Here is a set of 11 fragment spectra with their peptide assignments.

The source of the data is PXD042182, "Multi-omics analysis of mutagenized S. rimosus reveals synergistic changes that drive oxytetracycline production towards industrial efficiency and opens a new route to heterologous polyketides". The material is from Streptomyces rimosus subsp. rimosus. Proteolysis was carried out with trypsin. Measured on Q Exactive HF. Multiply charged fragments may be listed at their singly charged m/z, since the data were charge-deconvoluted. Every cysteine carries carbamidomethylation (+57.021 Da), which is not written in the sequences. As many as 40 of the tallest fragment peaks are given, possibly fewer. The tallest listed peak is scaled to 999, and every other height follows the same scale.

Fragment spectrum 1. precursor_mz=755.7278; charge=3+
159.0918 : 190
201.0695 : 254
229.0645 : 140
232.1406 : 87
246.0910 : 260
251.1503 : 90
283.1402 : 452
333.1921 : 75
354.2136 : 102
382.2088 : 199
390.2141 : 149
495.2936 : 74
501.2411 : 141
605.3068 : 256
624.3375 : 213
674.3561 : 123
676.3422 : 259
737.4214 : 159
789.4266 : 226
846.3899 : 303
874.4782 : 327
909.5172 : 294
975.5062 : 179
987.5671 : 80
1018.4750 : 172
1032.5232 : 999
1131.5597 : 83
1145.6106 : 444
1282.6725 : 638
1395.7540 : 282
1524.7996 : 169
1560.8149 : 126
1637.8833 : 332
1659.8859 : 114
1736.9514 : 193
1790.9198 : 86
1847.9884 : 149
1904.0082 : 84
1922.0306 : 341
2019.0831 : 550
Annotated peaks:
* 333.1921 = y2 +WK
* 390.2141 = y3 +G
* 605.3068 = y5 +SQ
* 676.3422 = y6 +A
* 789.4266 = y7 +L
* 975.5062 = y8 +W
* 1032.5232 = y9 +G
* 1145.6106 = y10 +L
* 1282.6725 = y11 +H
* 1395.7540 = y12 +I
* 1524.7996 = y13 +E
* 1637.8833 = y14 +L
* 1736.9514 = y15 +V
* 1922.0306 = y17 +GQ
* 2019.0831 = y18 +P
* 246.0910 = b2 +MN
* 501.2411 = y4-NH3
* 1847.9884 = y16-NH3
* 1904.0082 = y17-H2O
* 229.0645 = b2-NH3
* 251.1503 = int(IH)
* 283.1402 = int(PGQ)
* 382.2088 = int(PGQV)
* 495.2936 = int(PGQVL)
* 624.3375 = int(PGQVLE)
* 159.0918 = W immonium
Proposed peptides:
1. MNPGQVLEIHLGWLASQGWK via the M+1 peak | fairly high, 90%
Mods: none | Theoretical neutral mass: 2263.1572 Da

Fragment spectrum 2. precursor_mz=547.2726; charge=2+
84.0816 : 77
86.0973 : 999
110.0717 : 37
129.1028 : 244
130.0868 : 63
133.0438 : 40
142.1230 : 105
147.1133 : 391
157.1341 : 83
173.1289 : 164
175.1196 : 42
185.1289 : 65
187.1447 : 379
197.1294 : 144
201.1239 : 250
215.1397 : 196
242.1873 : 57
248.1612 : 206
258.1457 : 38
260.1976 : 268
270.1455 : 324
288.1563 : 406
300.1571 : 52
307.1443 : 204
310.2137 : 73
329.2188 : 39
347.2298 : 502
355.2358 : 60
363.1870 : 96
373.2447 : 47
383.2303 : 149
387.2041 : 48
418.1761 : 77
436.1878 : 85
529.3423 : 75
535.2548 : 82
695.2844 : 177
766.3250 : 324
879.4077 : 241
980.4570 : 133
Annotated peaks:
* 147.1133 = y1 +K
* 307.1443 = y2 +C
* 436.1878 = y3 +E
* 535.2548 = y4 +V
* 695.2844 = y5 +C
* 766.3250 = y6 +A
* 879.4077 = y7 +L
* 980.4570 = y8 +T
* 215.1397 = b2 +IT
* 129.1028 = y1-H2O
* 130.0868 = y1-NH3
* 418.1761 = y3-H2O
* 197.1294 = b2-H2O
* 310.2137 = b3-H2O
* 187.1447 = a2
* 157.1341 = int(LA-CO)
* 185.1289 = int(LA)
* 84.0816 = K-NH3 immonium
* 86.0973 = L/I immonium
* 133.0438 = C(cam) immonium
Proposed peptides:
1. ITLACVECK | high, 99%
Mods: only the fixed ones | Theoretical neutral mass: 1092.5308 Da | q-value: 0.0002 | From protein: Large ribosomal subunit protein bL33 (rpmG2, A0ABY3Z4G1)

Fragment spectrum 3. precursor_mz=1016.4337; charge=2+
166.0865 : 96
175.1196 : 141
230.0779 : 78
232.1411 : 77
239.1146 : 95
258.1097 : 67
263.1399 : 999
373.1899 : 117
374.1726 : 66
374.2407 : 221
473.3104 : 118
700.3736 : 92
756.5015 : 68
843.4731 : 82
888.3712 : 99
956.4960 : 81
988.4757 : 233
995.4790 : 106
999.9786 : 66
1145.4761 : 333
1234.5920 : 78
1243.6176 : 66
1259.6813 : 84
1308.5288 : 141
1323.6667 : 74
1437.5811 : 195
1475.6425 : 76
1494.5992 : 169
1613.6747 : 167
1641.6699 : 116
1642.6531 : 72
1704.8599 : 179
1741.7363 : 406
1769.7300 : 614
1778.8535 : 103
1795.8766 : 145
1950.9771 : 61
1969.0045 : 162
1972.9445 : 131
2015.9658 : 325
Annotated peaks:
* 166.0865 = y1 +F
* 263.1399 = y2 +P
* 888.3712 = b8
* 1145.4761 = b10 +QE
* 1308.5288 = b11 +Y
* 1437.5811 = b12 +E
* 1494.5992 = b13 +G
* 1641.6699 = b14 +F
* 1769.7300 = b15 +Q
* 373.1899 = y3-H2O
* 374.1726 = y3-NH3
* 1613.6747 = a14
* 1741.7363 = a15
* 258.1097 = int(EQ)
Proposed peptides:
1. EAARDESEQEYEGFQPF | high, 99%
Mods: none | Theoretical neutral mass: 2030.8494 Da | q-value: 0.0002 | From protein: GTPase Obg (obg, A0ABY3Z694)

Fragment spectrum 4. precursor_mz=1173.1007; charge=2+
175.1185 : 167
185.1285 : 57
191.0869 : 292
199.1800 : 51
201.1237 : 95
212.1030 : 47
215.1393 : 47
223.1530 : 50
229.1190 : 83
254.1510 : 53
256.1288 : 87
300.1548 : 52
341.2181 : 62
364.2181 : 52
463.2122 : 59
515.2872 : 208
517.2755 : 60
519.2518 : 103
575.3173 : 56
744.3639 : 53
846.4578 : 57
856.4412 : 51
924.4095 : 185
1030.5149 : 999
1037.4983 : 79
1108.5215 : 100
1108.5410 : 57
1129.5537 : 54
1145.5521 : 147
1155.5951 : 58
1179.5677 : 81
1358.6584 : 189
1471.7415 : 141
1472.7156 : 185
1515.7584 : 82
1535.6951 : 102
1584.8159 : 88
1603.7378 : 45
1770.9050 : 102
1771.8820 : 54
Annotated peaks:
* 175.1185 = y1 +R
* 517.2755 = y4 +VNE
* 1030.5149 = y9
* 1145.5521 = y10 +D
* 1358.6584 = y12 +NV
* 1471.7415 = y13 +L
* 1584.8159 = y14 +I
* 1770.9050 = y16 +GE
* 575.3173 = b5
* 744.3639 = b7-NH3
* 856.4412 = b8-H2O
* 201.1237 = int(TV)
* 215.1393 = int(TL)
* 229.1190 = int(VE)
* 300.1548 = int(LGE)
* 341.2181 = int(ILN)
Proposed peptides:
1. VFNTLGEILNVDPSTVEVNER | fairly high, 90%
Mods: none | Theoretical neutral mass: 2344.1911 Da | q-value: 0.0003 | From protein: ATP synthase subunit beta (atpD, A0ABY3YZ45)

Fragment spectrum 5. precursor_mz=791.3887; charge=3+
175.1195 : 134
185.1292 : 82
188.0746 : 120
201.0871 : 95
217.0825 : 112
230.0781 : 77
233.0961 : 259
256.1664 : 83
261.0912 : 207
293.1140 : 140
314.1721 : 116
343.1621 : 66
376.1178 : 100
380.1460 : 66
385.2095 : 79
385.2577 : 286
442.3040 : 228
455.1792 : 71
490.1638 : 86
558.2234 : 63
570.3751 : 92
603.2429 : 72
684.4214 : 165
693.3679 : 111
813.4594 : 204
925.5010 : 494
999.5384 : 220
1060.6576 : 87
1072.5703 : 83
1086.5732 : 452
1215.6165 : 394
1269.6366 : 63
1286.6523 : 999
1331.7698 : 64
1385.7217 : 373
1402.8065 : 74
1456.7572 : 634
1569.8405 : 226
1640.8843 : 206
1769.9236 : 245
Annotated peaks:
* 175.1195 = y1 +R
* 385.2577 = y3 +PI
* 570.3751 = y5 +GK
* 684.4214 = y6 +N
* 813.4594 = y7 +E
* 999.5384 = y8 +W
* 1086.5732 = y9 +S
* 1215.6165 = y10 +E
* 1286.6523 = y11 +A
* 1385.7217 = y12 +V
* 693.3679 = y12^2
* 1456.7572 = y13 +A
* 1569.8405 = y14 +L
* 1640.8843 = y15 +A
* 1769.9236 = y16 +E
* 261.0912 = b2 +ME
* 376.1178 = b3 +D
* 490.1638 = b4 +N
* 603.2429 = b5 +L
* 1269.6366 = y11-NH3
* 233.0961 = a2
* 185.1292 = int(AL)
* 201.0871 = int(EA)
* 217.0825 = int(ES)
* 230.0781 = int(DN)
* 256.1664 = int(ALA)
* 314.1721 = int(LEA)
* 343.1621 = int(DNL)
* 385.2095 = int(EALA)
Proposed peptides:
1. MEDNLEALAVAESWENGKPIR | high, 99%
Mods: none | Theoretical neutral mass: 2371.1478 Da | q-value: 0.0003 | From protein: EPTC-inducible aldehyde dehydrogenase (thcA, A0ABY3YSX5)

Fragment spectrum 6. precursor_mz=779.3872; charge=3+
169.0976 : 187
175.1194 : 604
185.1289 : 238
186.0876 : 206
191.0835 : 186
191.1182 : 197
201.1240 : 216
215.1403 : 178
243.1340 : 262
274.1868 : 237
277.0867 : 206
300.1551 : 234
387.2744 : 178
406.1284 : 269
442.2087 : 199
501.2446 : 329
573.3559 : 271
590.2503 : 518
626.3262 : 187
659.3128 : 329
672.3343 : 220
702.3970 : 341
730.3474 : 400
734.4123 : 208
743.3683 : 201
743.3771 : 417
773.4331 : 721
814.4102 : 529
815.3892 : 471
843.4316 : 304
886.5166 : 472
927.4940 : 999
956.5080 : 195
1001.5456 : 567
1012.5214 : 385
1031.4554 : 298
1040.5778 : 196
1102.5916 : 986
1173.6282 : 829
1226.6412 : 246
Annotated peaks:
* 672.3343 = b7
* 743.3683 = b8 +A
* 814.4102 = b9 +A
* 927.4940 = b10 +L
* 1040.5778 = b11 +I
* 1226.6412 = b13 +EG
* 191.1182 = a2
Proposed peptides:
1. FAGDPALAALIEGLGSYEGSGVANG | fairly high, 90%
Mods: none | Theoretical neutral mass: 2335.1332 Da | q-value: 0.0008 | From protein: Stress responsive A/B Barrel Domain protein (SRIMR7_00295, A0ABY3YS86)
Looks chimeric with: M(ox)EELAPAGFSLATDIAEWLVR (3+, m/z 779.06): y1 175.1194, y2 274.1868, b2 277.0867, y3 387.2744, b3 406.1284, b5 590.2503, y5 702.3970, y6 773.4331, y7 886.5166, y8 1001.5456, y9 1102.5916, y10 1173.6282

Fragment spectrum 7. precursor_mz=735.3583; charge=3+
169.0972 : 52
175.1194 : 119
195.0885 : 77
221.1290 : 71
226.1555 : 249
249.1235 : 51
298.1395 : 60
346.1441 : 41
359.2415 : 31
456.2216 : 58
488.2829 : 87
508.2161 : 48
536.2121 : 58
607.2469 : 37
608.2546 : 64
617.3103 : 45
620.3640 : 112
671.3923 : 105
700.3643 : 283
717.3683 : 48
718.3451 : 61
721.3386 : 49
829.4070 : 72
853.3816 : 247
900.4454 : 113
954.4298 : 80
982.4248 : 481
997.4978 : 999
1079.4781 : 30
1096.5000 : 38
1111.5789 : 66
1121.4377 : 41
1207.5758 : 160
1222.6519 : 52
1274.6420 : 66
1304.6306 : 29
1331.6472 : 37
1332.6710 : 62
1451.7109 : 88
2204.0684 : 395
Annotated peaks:
* 175.1194 = y1 +R
* 359.2415 = y3 +AL
* 488.2829 = y4 +E
* 700.3643 = y6 +PD
* 829.4070 = y7 +E
* 900.4454 = y8 +A
* 997.4978 = y9 +P
* 1222.6519 = y11 +PK
* 456.2216 = b4
* 853.3816 = b8
* 982.4248 = b9 +E
* 1079.4781 = b10 +P
* 1207.5758 = b11 +K
* 1304.6306 = b12 +P
* 954.4298 = a9
* 2204.0684 = precursor
* 169.0972 = int(PA)
* 226.1555 = int(PK)
* 298.1395 = int(PAE)
Proposed peptides:
1. SPDRPGQDEPKPAEPDEALR | high, 99%
Mods: none | Theoretical neutral mass: 2203.0505 Da | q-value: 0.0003 | From protein: Methylated-DNA--protein-cysteine methyltransferase (ogt2, A0ABY3ZAY3)

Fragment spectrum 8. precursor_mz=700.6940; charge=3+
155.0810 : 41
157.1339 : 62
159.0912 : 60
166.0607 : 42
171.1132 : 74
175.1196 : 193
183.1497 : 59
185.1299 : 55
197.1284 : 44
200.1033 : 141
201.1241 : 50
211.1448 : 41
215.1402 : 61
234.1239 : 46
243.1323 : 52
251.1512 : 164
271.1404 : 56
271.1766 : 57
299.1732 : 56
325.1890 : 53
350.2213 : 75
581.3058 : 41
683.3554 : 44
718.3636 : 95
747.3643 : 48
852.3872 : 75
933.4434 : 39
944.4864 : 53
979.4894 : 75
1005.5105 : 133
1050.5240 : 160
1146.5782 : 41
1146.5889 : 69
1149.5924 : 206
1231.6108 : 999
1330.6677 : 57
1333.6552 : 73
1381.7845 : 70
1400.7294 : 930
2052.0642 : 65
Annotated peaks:
* 175.1196 = y1 +R
* 581.3058 = y5
* 718.3636 = y6 +H
* 1005.5105 = y9 +SSI
* 1231.6108 = y11 +PE
* 1330.6677 = y12 +V
* 200.1033 = b3 +AGA
* 299.1732 = b4 +V
* 271.1766 = a4
Proposed peptides:
1. AGAVAALESVPESSIHYTAAR | fairly high, 90%
Mods: none | Theoretical neutral mass: 2099.0647 Da | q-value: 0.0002 | From protein: non-specific serine/threonine protein kinase (pknG1, A0ABY3Z7L7)

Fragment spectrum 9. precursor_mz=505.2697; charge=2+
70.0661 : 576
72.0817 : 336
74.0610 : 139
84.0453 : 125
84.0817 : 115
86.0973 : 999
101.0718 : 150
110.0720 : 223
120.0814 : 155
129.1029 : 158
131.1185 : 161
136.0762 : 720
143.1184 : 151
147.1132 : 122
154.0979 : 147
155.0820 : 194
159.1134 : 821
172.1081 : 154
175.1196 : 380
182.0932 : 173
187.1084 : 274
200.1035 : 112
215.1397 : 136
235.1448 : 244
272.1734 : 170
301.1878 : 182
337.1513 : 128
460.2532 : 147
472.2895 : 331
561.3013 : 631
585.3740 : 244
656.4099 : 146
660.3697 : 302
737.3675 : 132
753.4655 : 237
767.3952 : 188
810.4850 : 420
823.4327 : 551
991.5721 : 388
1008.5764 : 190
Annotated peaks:
* 175.1196 = y1 +R
* 460.2532 = y4 +GID
* 561.3013 = y5 +T
* 660.3697 = y6 +V
* 823.4327 = y7 +Y
* 187.1084 = b2 +SV
* 159.1134 = a2
* 72.0817 = V immonium
* 74.0610 = T immonium
* 86.0973 = L/I immonium
* 136.0762 = Y immonium
Proposed peptides:
1. SVYVTGIDR | high, 99%
Mods: none | Theoretical neutral mass: 1008.5240 Da | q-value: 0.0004 | From protein: Phosphate acetyltransferase (pta, A0ABY3YY03)

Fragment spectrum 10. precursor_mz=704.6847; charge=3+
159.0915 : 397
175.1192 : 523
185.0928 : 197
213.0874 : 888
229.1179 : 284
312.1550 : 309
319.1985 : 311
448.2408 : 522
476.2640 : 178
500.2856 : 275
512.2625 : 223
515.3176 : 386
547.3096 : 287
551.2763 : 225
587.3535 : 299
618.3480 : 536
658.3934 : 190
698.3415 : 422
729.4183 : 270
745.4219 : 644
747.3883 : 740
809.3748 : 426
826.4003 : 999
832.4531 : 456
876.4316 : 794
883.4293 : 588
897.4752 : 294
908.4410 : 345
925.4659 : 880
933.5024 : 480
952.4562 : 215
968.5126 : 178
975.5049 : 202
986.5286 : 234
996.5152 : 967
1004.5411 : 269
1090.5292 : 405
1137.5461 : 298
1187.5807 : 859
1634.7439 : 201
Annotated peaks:
* 319.1985 = y3 +TAK
* 448.2408 = y4 +E
* 547.3096 = y5 +V
* 618.3480 = y6 +A
* 747.3883 = y7 +E
* 876.4316 = y8 +E
* 975.5049 = y9 +V
* 1090.5292 = y10 +D
* 1187.5807 = y11 +P
* 551.2763 = b4
* 698.3415 = b5 +F
* 826.4003 = b6 +Q
* 925.4659 = b7 +V
* 1137.5461 = b9 +PD
* 809.3748 = b6-NH3
* 908.4410 = b7-NH3
* 897.4752 = a7
* 185.0928 = int(PD-CO)
* 213.0874 = int(PD)
* 229.1179 = int(VE)
* 312.1550 = int(VPD)
* 512.2625 = int(NIHF)
* 159.0915 = W immonium
Proposed peptides:
1. WNIHFQVPDVEEAVETAK | high, 99%
Mods: none | Theoretical neutral mass: 2111.0324 Da | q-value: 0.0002 | From protein: 27 kDa antigen Cfp30B (SRIMR7_36310, A0ABY3ZE21)

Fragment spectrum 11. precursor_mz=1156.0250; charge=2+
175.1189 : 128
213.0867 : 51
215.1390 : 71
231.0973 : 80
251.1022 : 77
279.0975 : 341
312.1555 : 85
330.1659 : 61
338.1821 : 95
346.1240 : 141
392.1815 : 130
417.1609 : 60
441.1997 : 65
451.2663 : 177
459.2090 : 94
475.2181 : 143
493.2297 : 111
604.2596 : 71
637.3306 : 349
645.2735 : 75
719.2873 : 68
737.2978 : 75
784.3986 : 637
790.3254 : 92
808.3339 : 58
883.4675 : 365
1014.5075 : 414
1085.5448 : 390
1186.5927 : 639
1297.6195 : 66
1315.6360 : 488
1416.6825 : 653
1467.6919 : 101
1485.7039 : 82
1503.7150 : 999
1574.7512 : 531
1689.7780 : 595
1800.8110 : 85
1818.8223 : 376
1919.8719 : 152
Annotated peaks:
* 175.1189 = y1 +R
* 338.1821 = y2 +Y
* 451.2663 = y3 +L
* 637.3306 = y5 +GE
* 784.3986 = y6 +F
* 883.4675 = y7 +V
* 1014.5075 = y8 +M
* 1085.5448 = y9 +A
* 1186.5927 = y10 +T
* 1315.6360 = y11 +E
* 1416.6825 = y12 +T
* 1503.7150 = y13 +S
* 1574.7512 = y14 +A
* 1689.7780 = y15 +D
* 1818.8223 = y16 +E
* 1919.8719 = y17 +T
* 279.0975 = b2 +YD
* 392.1815 = b3 +L
* 493.2297 = b4 +T
* 737.2978 = b6 +ED
* 808.3339 = b7 +A
* 1297.6195 = y11-H2O
* 1485.7039 = y13-H2O
* 1800.8110 = y16-H2O
* 475.2181 = b4-H2O
* 604.2596 = b5-H2O
* 719.2873 = b6-H2O
* 790.3254 = b7-H2O
* 251.1022 = a2
* 213.0867 = int(TE-H2O)
* 215.1390 = int(LT)
* 231.0973 = int(TE)
* 312.1555 = int(DLT-H2O)
* 330.1659 = int(DLT)
* 346.1240 = int(TED)
* 417.1609 = int(TEDA)
* 459.2090 = int(DLTE)
Proposed peptides:
1. YDLTEDASTETAMVFGELYR | high, 99%
Mods: none | Theoretical neutral mass: 2310.0362 Da | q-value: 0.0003 | From protein: General stress protein 16U (yceD7, A0ABY3Z3W7)